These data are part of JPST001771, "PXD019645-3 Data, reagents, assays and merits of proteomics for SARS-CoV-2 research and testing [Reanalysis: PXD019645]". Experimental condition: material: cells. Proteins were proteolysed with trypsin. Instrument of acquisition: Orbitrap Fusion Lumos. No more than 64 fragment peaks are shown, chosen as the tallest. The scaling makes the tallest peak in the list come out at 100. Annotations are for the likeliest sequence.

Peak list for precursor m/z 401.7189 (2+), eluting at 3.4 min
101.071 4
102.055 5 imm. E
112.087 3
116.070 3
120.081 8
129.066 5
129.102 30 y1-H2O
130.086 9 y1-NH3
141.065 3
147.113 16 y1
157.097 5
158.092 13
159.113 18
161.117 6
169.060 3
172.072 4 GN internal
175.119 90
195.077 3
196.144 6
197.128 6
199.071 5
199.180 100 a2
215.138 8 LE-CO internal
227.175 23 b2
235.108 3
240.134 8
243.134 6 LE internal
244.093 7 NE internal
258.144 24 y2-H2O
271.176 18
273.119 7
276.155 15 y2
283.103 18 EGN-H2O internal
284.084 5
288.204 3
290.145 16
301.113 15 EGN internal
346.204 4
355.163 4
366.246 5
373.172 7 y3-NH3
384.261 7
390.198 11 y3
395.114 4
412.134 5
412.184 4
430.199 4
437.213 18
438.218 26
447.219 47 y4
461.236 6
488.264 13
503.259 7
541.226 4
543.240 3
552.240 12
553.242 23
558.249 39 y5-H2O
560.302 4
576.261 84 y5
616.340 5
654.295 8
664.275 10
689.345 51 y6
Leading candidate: LLEGNEK (99%)
Modifications: none
Elemental formula: C34H59N9O13
Monoisotopic mass: 801.4232 Da
Mass error: +0.0 ppm
Explained intensity: 55%
Observed mass: 801.423 Da
Order taken from the database: none